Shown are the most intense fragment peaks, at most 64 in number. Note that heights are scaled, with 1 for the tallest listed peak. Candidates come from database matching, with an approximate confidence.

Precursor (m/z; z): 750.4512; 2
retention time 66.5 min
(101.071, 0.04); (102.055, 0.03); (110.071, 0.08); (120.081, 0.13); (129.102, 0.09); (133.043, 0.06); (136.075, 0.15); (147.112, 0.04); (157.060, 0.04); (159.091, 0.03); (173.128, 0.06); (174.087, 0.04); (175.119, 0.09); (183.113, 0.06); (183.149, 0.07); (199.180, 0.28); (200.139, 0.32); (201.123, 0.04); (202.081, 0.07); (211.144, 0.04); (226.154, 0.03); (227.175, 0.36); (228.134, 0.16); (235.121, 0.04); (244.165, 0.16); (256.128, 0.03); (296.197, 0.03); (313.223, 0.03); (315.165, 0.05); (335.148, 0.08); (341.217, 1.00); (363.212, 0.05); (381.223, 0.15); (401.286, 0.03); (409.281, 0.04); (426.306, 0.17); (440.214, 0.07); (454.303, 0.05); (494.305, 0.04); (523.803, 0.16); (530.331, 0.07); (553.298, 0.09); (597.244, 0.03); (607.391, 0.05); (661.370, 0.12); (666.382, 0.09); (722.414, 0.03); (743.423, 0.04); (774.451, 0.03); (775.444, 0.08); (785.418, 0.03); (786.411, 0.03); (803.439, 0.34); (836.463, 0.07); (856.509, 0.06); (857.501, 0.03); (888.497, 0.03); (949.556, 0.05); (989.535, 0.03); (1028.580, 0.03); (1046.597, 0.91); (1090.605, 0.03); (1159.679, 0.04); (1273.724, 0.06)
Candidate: LLNIPINDIIHPK
Confidence in the match: near certain
Modified residues: none
Chemical formula: C70H118N18O18
Calculated mass: 1498.8871 Da
Intensity explained: 69%
Neutral mass: 1498.888 Da
Ions assigned:
- imm. H, 110.071
- y1-H2O, 129.102
- y1, 147.112
- int. IP-CO, 183.149
- a2, 199.180
- int. LN-CO, 200.139
- int. IP, 211.144
- y2-H2O, 226.154
- b2, 227.175
- int. LN, 228.134
- int. HP, 235.121
- y2, 244.165
- a3, 313.223
- b3, 341.217
- y3-H2O, 363.212
- y3, 381.223
- a4, 426.306
- int. PIND, 440.214
- b4, 454.303
- y4, 494.305
- y9++, 523.803
- int. PINDI, 553.298
- y5, 607.391
- int. PINDII, 666.382
- y6, 722.414
- y7, 836.463
- y9-H2O, 1028.580
- y9, 1046.597
- y10, 1159.679
- y11, 1273.724

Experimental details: Species: Homo sapiens. Sample details: material: ejaculated spermatozoa. Protease used: trypsin. Tandem mass spectra were obtained by HCD.